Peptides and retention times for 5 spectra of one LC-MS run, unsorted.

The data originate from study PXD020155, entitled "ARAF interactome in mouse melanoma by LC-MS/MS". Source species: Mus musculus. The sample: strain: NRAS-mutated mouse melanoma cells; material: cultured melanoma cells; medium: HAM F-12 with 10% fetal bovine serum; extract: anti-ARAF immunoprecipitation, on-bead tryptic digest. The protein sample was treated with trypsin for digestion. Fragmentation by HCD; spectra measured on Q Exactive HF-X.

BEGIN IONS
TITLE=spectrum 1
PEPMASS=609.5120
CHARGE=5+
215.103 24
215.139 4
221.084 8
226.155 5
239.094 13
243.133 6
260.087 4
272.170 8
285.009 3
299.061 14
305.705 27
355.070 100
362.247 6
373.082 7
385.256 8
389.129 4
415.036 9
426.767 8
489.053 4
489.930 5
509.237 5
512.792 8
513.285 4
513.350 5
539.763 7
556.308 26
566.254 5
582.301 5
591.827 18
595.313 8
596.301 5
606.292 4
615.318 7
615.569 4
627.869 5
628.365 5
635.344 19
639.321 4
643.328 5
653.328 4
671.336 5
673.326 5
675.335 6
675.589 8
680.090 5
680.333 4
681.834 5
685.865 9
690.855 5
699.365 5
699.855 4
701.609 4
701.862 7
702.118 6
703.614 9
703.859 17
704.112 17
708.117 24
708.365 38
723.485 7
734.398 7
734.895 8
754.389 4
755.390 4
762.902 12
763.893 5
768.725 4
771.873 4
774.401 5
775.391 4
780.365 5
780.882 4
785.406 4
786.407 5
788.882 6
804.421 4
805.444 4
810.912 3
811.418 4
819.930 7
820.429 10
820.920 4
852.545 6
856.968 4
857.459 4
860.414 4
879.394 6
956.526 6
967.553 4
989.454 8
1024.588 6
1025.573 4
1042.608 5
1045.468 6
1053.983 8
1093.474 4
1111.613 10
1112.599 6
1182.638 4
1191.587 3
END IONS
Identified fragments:
272.170	y2
385.256	y3
513.350	y4
305.705	y5(2+)
723.485	y6
362.247	y6(2+)
426.767	y7(2+)
967.553	y8
1024.588	y9
512.792	y9(2+)
1111.613	y10
556.308	y10(2+)
1182.638	y11
591.827	y11(2+)
635.344	y12(2+)
685.865	y13(2+)
734.398	y14(2+)
489.930	y14(3+)
762.902	y15(2+)
819.930	y16(2+)
755.390	y22(3+)
774.401	y23(3+)
215.103	b2
1093.474	b10
788.882	b15(2+)
754.389	y15-17(2+)
810.912	y16-18(2+)
811.418	y16-17(2+)
260.087	int. SGD
389.129	int. SGDE
509.237	int. IEEH
734.895	y14(2+)+i
820.429	y16(2+)+i
Assignment: DVIEEHGPSEKAINGPTSASGDEIPKLPR
Estimated confidence: 0.99
Alternative assignments: nothing close
RT: 52.7 min

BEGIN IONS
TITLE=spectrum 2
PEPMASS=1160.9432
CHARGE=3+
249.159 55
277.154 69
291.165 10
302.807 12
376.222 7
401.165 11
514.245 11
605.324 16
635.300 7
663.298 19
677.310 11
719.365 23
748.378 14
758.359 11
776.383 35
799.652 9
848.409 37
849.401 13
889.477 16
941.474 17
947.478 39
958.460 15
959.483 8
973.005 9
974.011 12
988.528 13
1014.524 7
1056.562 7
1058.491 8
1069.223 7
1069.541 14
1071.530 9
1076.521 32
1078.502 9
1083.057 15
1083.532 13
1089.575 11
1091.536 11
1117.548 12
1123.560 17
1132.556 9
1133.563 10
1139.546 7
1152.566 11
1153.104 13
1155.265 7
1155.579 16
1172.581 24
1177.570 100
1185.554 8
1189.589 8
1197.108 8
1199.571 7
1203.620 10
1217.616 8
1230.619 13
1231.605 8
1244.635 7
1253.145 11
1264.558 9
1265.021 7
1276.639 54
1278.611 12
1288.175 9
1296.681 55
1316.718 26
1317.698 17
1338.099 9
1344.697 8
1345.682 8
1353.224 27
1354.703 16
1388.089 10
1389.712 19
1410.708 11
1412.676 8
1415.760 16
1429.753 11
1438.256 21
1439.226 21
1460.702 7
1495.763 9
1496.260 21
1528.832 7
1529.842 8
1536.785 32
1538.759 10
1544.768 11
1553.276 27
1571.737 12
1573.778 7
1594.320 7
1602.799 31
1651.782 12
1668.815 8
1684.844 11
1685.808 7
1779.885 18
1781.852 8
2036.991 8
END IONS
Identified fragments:
291.165	y3
605.324	y7
719.365	y8
848.409	y9
947.478	y10
1076.521	y11
1177.570	y12
1276.639	y13
1389.712	y14
1536.785	y15
1779.885	y18
2036.991	y20
1083.057	y21(2+)
1253.145	y24(2+)
1296.681	y25(2+)
1353.224	y26(2+)
1438.256	y28(2+)
1553.276	y30(2+)
277.154	b2
376.222	b3
663.298	b6
776.383	b7
889.477	b8
1089.575	b10
1316.718	b12
973.005	b18(2+)
1495.763	b28(2+)
1058.491	y11-18
1244.635	y24-17(2+)
1288.175	y25-17(2+)
1344.697	y26-17(2+)
1544.768	y30-17(2+)
1594.320	y31-17(2+)
758.359	b7-18
1429.753	b26-18(2+)
249.159	a2
635.300	a6
1155.265	p-17(3+)
401.165	int. DDGL
1496.260	b28(2+)+i
Assignment: IYVDDGLISLQVKEKGADFLVTEVENGGSLGSK
Estimated confidence: 0.99
Alternative assignments: nothing close
RT: 86.5 min

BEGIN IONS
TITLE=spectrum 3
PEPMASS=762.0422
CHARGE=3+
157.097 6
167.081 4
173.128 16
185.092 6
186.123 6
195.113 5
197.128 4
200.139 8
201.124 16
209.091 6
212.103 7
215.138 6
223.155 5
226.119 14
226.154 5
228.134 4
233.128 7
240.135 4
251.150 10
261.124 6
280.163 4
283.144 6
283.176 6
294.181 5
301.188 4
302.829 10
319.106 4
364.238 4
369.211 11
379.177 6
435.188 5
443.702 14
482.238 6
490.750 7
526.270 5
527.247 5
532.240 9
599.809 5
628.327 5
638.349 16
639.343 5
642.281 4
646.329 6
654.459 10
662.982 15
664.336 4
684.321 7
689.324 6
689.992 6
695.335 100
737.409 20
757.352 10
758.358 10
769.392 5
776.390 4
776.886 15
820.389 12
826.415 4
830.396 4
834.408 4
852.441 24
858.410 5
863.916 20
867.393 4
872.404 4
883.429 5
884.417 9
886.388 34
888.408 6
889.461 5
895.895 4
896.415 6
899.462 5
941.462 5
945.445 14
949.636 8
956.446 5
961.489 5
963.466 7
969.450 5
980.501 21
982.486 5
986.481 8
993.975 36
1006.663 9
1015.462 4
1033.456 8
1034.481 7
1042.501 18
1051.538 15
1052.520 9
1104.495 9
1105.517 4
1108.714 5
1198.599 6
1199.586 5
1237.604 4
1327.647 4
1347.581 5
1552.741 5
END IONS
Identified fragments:
294.181	y2
638.349	y5
737.409	y6
369.211	y6(2+)
852.441	y7
980.501	y8
490.750	y8(2+)
1051.538	y9
526.270	y9(2+)
1198.599	y10
599.809	y10(2+)
1327.647	y11
664.336	y11(2+)
1552.741	y13
776.886	y13(2+)
820.389	y14(2+)
863.916	y15(2+)
945.445	y16(2+)
993.975	y17(2+)
662.982	y17(3+)
1042.501	y18(2+)
695.335	y18(3+)
201.124	b2
963.466	y8-17
482.238	y8-17(2+)
280.163	b3-18
173.128	a2
435.188	int. PYSS
532.240	int. PPYSS
Assignment: LSPPYSSPQEFAQDVGRMFK
Estimated confidence: 0.99
Alternative assignments: nothing close
RT: 83.4 min

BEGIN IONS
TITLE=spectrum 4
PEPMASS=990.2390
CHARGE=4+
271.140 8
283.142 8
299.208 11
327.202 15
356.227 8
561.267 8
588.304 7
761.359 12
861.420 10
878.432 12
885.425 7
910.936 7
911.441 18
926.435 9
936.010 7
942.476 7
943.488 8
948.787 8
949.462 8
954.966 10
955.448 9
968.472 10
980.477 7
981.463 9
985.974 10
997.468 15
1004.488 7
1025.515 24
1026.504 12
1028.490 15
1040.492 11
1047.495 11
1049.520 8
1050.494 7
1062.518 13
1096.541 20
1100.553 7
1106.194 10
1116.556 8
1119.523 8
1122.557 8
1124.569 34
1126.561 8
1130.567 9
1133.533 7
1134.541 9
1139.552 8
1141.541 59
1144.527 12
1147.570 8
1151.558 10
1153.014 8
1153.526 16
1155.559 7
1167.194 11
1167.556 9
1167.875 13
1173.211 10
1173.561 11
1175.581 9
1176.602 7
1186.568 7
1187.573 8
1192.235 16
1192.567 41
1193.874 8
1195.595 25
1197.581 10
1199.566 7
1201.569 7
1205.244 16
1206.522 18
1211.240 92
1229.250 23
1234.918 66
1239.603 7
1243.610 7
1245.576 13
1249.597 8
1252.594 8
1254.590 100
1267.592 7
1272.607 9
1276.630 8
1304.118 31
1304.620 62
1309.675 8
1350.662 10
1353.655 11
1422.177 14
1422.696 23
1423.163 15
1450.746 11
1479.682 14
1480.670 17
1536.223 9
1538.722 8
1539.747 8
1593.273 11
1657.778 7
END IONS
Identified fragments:
861.420	y7
1047.495	y8
1175.581	y9
588.304	y9(2+)
1304.620	y10
1538.722	y12
1028.490	y17(2+)
1141.541	y19(2+)
761.359	y19(3+)
1254.590	y21(2+)
1304.118	y22(2+)
1353.655	y23(2+)
1422.177	y24(2+)
1479.682	y25(2+)
1536.223	y26(2+)
1139.552	y29(3+)
1173.211	y30(3+)
1192.235	y31(3+)
1211.240	y32(3+)
1234.918	y33(3+)
1272.607	y34(3+)
327.202	b4
1450.746	b15
1245.576	y21-18(2+)
1201.569	b24-18(2+)
299.208	a4
985.974	p-17(4+)
1192.567	y31(3+)+i
Assignment: AALAGGTTMIIDHVVPEPESSLTEAYEKWREWADGK
Estimated confidence: 0.99
Alternative assignments: nothing close
RT: 92.4 min

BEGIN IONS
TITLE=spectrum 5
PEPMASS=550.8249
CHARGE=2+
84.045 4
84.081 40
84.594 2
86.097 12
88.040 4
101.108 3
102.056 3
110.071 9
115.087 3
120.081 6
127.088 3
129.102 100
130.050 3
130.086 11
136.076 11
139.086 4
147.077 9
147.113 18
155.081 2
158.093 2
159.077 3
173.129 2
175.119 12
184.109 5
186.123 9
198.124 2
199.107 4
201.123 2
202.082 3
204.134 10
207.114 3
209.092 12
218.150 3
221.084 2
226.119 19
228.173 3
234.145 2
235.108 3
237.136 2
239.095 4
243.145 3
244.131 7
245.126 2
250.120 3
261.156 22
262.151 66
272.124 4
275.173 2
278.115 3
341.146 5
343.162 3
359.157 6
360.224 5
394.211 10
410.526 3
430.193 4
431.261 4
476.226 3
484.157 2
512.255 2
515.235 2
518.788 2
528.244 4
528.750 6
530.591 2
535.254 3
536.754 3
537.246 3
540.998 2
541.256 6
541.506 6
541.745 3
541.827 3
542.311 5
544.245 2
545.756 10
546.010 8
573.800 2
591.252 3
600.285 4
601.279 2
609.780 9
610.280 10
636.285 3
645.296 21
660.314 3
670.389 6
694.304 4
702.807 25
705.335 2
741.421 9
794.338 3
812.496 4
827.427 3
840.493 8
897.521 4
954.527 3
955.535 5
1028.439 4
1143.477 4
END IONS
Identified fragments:
147.113	y1
204.134	y2
261.156	y3
360.224	y4
431.261	y5
670.389	b6
741.421	b7
840.493	b8
897.521	b9
954.527	b10
129.102	y1-18
130.086	y1-17
186.123	y2-18
243.145	y3-18
244.131	y3-17
812.496	a8
542.311	p-17(2+)
84.045	immonium E-18
84.081	immonium K-17
86.097	immonium L/I
101.108	immonium K
102.056	immonium E
Assignment: ITRGIEAVGGK
Estimated confidence: 0.99
Alternative assignments: nothing close
RT: 25.6 min